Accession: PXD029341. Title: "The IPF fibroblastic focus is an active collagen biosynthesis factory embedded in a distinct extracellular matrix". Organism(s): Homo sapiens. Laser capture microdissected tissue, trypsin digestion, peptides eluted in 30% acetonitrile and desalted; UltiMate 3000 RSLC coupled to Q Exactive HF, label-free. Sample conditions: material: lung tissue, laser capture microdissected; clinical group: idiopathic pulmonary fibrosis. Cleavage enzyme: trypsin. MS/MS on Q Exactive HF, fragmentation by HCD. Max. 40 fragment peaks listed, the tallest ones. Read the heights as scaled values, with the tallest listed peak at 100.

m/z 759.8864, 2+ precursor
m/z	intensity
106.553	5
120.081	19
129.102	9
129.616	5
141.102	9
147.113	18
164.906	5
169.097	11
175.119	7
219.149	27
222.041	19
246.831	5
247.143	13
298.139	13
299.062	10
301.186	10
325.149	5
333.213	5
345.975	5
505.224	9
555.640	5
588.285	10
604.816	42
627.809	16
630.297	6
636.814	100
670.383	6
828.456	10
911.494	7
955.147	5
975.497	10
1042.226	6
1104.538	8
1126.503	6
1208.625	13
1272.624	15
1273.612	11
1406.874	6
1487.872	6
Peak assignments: y1 +K = 147.113 | y3 +SV = 333.213 | y6 +HTV = 670.383 | y8 +GT = 828.456 | y9 +M[Oxidation] = 975.497 | y10 +E = 1104.538 | y11(2+) +A = 588.285 | y12 +P = 1272.624 | y12(2+) = 636.814 | b2 +FV = 247.143 | y1-H2O = 129.102 | y9-CH4SO = 911.494 | y12-CH4SO = 1208.625 | y12-CH4SO(2+) = 604.816 | y12-H2O(2+) = 627.809 | a2 = 219.149 | int PA-CO = 141.102 | int PA = 169.097 | int PAE = 298.139 | immonium F = 120.081
Candidate: FVPAEM[Oxidation]GTHTVSVK (confidence 99%)
Modified residues: oxidation on M6
Formula: C67H107N17O21S
Precursor error: +2.3 ppm
Intensity explained: 73%
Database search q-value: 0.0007
Source protein: Filamin-A (FLNA, P21333)
Protein positions: 2202-2215
Protein's organism: Homo sapiens
Measured neutral mass: 1517.758 Da
Order taken from the database: F1-V2, G7-T8, H9-V11, S12-V13